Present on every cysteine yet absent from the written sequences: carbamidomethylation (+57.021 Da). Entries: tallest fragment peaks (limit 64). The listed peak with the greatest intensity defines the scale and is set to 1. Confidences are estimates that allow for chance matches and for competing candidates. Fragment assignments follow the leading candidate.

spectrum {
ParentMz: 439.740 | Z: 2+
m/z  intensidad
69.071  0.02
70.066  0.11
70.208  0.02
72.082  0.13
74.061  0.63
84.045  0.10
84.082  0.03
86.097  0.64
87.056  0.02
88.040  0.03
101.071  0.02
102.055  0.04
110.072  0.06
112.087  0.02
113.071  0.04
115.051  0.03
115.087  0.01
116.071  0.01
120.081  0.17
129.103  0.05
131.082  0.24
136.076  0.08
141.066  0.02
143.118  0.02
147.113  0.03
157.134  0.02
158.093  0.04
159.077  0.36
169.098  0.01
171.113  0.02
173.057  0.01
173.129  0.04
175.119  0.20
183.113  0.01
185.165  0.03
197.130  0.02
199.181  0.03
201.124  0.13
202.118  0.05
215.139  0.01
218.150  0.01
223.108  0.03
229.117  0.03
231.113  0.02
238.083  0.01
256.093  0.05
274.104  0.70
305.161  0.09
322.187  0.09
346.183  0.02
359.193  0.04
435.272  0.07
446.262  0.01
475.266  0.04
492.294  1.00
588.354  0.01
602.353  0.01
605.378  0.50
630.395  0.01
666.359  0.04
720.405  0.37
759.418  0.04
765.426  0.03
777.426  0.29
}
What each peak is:
mz,ion
175.119,y1
322.187,y2
435.272,y3
492.294,y4
605.378,y5
720.405,y6
777.426,y7
159.077,b2
274.104,b3
158.093,y1-NH3
305.161,y2-NH3
475.266,y4-NH3
588.354,y5-NH3
759.418,y7-H2O
141.066,b2-H2O
256.093,b3-H2O
74.061,a1
131.082,a2
143.118,IG-CO internal
171.113,IG internal
173.057,GD internal
201.124,DI-CO internal
229.117,DI internal
86.097,imm(L/I)
88.040,imm(D)
112.087,imm(R-NH3)
120.081,imm(F)
Plausible peptides:
- TGDIGLFR, secure
Molecular formula: C39H63N11O12
Calculated mass: 877.4658 Da
Bonds covered: 7 of 7
Measured neutral mass: 877.465 Da
Residues whose order the peaks leave open: none

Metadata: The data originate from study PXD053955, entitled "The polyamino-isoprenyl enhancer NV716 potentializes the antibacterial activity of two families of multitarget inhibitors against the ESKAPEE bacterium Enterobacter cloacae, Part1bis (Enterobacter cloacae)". The sample originates from Enterobacter cloacae. Digestion protease: trypsin. The mass spectrometer used for acquisition was Q Exactive Plus. Charge deconvolution was applied to those fragments whose charge was readable.